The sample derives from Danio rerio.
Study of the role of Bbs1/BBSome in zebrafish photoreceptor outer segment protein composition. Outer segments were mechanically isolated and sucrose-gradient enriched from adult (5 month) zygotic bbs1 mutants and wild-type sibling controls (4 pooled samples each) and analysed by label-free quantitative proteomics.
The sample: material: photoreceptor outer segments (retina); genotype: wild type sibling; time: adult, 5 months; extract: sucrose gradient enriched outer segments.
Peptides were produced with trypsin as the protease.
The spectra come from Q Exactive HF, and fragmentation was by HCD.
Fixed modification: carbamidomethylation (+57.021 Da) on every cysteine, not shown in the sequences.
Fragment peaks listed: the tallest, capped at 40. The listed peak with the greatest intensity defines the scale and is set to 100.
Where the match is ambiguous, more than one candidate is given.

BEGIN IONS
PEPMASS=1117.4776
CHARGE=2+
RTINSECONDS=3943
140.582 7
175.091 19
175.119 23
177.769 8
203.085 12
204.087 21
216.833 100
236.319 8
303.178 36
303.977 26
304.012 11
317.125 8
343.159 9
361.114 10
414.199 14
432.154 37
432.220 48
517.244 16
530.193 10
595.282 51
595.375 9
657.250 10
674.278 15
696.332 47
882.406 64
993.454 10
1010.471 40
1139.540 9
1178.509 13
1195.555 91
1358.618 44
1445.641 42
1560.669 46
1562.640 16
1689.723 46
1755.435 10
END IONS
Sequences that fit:
* AMNDLEDSYGQQWTYEQR [0.99]
Modified residues: none
Chemical formula: C95H136N26O35S
Explained intensity: 73%
Cleavages seen: 15 of 17
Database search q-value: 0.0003
Measured neutral mass: 2232.941 Da
Residues the ladder does not order: A1-M2, G10-Q11
Peaks accounted for:
175.091  a2
175.119  y1
203.085  b2
303.178  y2
317.125  b3
343.159  int(NDL)
361.114  int(MND)
432.154  b4
432.220  y3
595.282  y4
657.250  b6-NH3
674.278  b6
696.332  y5
882.406  y6
993.454  y7-NH3
1010.471  y7
1178.509  y9-NH3
1195.555  y9
1358.618  y10
1445.641  y11
1560.669  y12
1689.723  y13